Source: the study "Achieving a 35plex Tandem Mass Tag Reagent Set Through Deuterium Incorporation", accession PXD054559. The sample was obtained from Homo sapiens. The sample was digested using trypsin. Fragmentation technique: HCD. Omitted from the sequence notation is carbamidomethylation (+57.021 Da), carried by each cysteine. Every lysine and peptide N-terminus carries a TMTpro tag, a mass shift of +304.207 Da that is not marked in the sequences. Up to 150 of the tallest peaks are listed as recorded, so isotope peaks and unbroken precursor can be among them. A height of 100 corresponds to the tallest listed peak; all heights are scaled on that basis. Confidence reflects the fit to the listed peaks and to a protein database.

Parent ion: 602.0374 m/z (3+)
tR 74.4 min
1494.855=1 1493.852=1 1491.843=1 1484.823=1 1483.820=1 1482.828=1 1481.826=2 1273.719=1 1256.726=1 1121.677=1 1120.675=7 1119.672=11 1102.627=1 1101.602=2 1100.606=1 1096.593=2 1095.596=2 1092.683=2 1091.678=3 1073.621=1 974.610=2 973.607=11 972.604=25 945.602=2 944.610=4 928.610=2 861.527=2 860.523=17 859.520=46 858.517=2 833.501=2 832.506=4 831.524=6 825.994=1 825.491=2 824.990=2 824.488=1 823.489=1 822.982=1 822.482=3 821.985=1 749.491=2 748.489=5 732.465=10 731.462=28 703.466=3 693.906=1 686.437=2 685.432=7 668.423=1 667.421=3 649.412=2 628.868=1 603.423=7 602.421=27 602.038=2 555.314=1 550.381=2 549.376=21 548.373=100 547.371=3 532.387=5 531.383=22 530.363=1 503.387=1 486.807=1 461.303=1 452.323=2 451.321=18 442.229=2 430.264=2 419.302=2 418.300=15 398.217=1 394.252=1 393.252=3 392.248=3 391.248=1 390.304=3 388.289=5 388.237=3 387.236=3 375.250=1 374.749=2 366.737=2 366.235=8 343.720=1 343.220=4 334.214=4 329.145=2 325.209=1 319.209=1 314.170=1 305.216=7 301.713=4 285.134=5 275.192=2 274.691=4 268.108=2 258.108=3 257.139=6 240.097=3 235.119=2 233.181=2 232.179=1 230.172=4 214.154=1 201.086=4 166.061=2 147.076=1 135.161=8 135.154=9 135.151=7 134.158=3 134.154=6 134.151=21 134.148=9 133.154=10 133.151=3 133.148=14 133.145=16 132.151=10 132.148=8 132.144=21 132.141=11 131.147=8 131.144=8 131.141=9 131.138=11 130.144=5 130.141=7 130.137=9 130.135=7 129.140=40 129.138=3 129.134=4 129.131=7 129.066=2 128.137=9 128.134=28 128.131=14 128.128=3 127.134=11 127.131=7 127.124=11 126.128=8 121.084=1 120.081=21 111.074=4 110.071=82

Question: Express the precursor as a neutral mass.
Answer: The expression (m/z − 1.00728) × 3 evaluates to 1803.090 Da.

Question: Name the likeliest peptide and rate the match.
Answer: LLAEQLFHPK, probability 99%

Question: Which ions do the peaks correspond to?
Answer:
451.321: y1
548.373: y2
274.691: y2^2+
685.432: y3
343.220: y3^2+
832.506: y4
1273.719: y8
693.906: y9^2+
418.300: b1
531.383: b2
731.462: b4
859.520: b5
972.604: b6
1119.672: b7
1256.726: b8
628.868: b8^2+
530.363: y2-H2O
667.421: y3-H2O
390.304: a1
503.387: a2
703.466: a4
831.524: a5
944.610: a6
1091.678: a7
602.038: p^3+
201.086: internal-AE
235.119: internal-HP
240.097: internal-EQ-H2O
257.139: internal-FH-CO
258.108: internal-EQ
285.134: internal-FH
314.170: internal-LAE
329.145: internal-AEQ
398.217: internal-LFH
442.229: internal-LAEQ
110.071: immonium H
120.081: immonium F
305.216: whole tag
126.128: reporter
127.124: reporter
127.131: reporter
127.134: reporter
128.128: reporter
128.131: reporter
128.134: reporter
128.137: reporter
129.131: reporter
129.134: reporter
129.138: reporter
129.140: reporter
130.135: reporter
130.137: reporter
130.141: reporter
130.144: reporter
131.138: reporter
131.141: reporter
131.144: reporter
131.147: reporter
132.141: reporter
132.144: reporter
132.148: reporter
132.151: reporter
133.145: reporter
133.148: reporter
133.151: reporter
133.154: reporter
134.148: reporter
134.151: reporter
134.154: reporter
134.158: reporter
135.151: reporter
135.154: reporter
135.161: reporter
111.074: immonium H 13C
121.084: immonium F 13C
275.192: y2^2+ 13C
343.720: y3^2+ 13C
419.302: b1 13C
452.323: y1 13C
532.387: b2 13C
549.376: y2 13C
550.381: y2 13C2
668.423: y3-H2O 13C
686.437: y3 13C
732.465: b4 13C
860.523: b5 13C
861.527: b5 13C2
973.607: b6 13C
974.610: b6 13C2
1092.683: a7 13C
1120.675: b7 13C
1121.677: b7 13C2